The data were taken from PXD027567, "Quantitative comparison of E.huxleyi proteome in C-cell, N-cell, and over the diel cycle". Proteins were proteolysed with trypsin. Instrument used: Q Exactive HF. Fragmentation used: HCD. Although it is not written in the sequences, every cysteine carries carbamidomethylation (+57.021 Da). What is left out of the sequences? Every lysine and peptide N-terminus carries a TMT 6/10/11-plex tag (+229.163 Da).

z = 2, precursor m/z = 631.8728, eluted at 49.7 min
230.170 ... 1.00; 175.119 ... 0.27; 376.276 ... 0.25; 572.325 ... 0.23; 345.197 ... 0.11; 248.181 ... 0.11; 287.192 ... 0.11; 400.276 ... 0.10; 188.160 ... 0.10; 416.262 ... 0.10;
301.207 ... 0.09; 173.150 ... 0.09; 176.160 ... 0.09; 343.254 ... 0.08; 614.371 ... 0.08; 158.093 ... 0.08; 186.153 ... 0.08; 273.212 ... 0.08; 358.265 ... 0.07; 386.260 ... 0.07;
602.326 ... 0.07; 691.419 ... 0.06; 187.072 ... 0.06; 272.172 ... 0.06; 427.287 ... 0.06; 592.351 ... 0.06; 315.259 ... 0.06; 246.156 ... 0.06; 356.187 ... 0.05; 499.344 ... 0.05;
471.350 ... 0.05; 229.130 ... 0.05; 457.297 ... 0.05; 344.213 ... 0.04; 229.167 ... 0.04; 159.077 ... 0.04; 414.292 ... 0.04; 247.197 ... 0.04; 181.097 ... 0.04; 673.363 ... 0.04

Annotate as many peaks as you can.
y1 +K 376.276
y3 +SE 592.351
y4 +V 691.419
b1 +G 287.192
b2 +V 386.260
b3 +A 457.297
b4 +D 572.325
a2 358.265
cleaved tag 230.170

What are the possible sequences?
GVADVSEK (0.99)